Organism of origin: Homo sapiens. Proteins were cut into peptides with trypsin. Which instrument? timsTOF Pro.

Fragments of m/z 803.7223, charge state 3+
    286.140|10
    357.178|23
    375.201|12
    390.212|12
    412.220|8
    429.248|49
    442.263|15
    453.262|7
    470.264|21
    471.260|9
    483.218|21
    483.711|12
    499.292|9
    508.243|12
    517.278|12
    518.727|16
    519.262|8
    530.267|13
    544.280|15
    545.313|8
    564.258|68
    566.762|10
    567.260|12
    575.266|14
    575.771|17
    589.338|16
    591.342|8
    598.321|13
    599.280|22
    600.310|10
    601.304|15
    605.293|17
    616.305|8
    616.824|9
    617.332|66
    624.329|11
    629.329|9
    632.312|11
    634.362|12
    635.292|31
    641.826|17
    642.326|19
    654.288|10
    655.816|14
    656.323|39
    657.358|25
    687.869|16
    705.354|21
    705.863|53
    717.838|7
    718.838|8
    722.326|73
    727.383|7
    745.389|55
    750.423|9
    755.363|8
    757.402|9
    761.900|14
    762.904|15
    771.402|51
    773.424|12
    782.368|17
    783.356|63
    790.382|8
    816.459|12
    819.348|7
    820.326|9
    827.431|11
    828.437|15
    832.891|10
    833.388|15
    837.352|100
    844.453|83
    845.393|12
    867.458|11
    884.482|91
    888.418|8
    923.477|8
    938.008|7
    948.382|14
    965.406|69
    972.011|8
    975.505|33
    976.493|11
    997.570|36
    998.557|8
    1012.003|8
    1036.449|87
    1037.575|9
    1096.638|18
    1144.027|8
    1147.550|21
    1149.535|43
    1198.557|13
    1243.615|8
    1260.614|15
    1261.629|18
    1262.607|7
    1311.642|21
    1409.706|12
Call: VEQLFQVMN(deam)GILAQDSAC(pam)SQR
Match probability: 95%
Mods: deamidation on N9 and propionamide on C18 | Error: -0.6 ppm | Matched intensity: 53% | Bonds covered: 15 of 20 | Source protein: DNA-dependent protein kinase catalytic subunit (PRKDC, P78527) | Protein positions: 3764-3784 | Neutral mass: 2408.145 Da | Order taken from the database: V1-Q3, N9-G10, S19-R21
Annotation:
  390.212 y3
  564.258 y4
  635.292 y5
  722.326 y6
  837.352 y7
  965.406 y8
  483.218 y8²⁺
  1036.449 y9
  518.727 y9²⁺
  1149.535 y10
  575.266 y10²⁺
  1262.607 y11
  717.838 y13²⁺
  783.356 y14²⁺
  832.891 y15²⁺
  357.178 b3
  470.264 b4
  617.332 b5
  745.389 b6
  844.453 b7
  975.505 b8
  1147.550 b10
  1260.614 b11
  819.348 y7-H2O
  820.326 y7-NH3
  948.382 y8-NH3
  566.762 y10-NH3²⁺
  888.418 y16-NH3²⁺
  600.310 b5-NH3
  727.383 b6-H2O
  827.431 b7-NH3
  1243.615 b11-NH3
  589.338 a5
  816.459 a7
  286.140 int. N(deam)GI
  375.201 int. FQV
  517.278 int. QLFQ
  567.260 y10-NH3²⁺ iso1
  575.771 y10²⁺ iso1
  833.388 y15²⁺ iso1